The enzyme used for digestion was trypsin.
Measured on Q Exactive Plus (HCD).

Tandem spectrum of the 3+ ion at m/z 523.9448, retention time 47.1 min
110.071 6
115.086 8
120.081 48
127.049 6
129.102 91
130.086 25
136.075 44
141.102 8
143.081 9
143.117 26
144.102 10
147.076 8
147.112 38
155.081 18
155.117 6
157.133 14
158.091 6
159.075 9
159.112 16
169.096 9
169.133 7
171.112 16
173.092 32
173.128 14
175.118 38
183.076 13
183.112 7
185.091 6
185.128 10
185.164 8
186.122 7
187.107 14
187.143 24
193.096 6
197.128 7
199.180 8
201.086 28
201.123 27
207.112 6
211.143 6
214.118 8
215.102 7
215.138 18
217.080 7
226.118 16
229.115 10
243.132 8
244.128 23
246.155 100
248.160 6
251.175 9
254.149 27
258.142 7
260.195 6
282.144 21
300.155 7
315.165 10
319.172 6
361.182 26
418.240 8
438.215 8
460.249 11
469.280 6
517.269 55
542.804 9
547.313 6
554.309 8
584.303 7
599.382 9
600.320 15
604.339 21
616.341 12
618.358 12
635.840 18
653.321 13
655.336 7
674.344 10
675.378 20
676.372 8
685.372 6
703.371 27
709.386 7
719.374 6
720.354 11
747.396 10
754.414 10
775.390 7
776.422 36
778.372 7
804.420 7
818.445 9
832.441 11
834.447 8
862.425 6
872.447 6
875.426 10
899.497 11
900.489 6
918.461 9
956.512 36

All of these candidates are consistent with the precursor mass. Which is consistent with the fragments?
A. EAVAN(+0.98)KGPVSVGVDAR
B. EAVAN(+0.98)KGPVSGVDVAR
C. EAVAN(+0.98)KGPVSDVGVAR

A, which is EAVAN(+0.98)KGPVSVGVDAR.

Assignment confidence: very high, 99%
Identified fragments: 175.118 = y1, 246.155 = y2, 361.182 = y3, 460.249 = y4, 517.269 = y5, 616.341 = y6, 703.371 = y7, 899.497 = y9, 956.512 = y10, 542.804 = y11++, 600.320 = y12++, 635.840 = y13++, 685.372 = y14++, 201.086 = b2, 300.155 = b3, 158.091 = y1-NH3, 676.372 = y14-H2O++, 183.076 = b2-H2O, 282.144 = b3-H2O, 653.321 = b7-H2O, 173.092 = a2, 226.118 = internal SVG-H2O, 244.128 = internal SVG, 254.149 = internal GPV, 315.165 = internal AN(+0.98)K